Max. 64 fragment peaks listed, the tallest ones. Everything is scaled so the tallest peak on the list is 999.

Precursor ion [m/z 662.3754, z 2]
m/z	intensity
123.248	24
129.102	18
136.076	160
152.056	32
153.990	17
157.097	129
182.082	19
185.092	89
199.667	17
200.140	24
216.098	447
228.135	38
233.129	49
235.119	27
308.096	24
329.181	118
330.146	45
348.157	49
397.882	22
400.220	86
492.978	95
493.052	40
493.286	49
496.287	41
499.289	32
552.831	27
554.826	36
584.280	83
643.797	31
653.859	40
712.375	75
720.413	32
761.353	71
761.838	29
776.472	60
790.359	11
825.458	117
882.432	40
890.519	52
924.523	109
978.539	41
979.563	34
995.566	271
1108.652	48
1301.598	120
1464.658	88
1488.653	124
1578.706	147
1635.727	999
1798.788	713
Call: TNIAVLKHNLNS
Conf.: 0.99
Modified residues: none
Precursor error: +4.2 ppm
Cleavages seen: 8 of 11
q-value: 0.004
Order not fixed by the main ion series: T1-N2, H8-N9, N11-S12
Ion assignments:
216.098,b2
329.181,b3
400.220,b4
493.286,int. LKHN
496.287,b9++
499.289,b5
552.831,b10++
554.826,y10++
584.280,y5
653.859,parent-NH3++
712.375,y6
825.458,y7
924.523,y8
978.539,y9-NH3
995.566,y9
1108.652,y10

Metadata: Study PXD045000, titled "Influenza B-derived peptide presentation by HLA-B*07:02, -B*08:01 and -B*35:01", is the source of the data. The sample analysed here came from Homo sapiens. Recorded for this sample: strain: C1R.B*35:01; material: B-lymphoblastoid cells; genotype: transfected with HLA-B*35:01; treatment: uninfected; extract: HLA class I peptides immunopurified with W6/32 antibody; fraction: pool 4. These peptides were analyzed without prior protease digestion. Analysis was carried out on Q Exactive.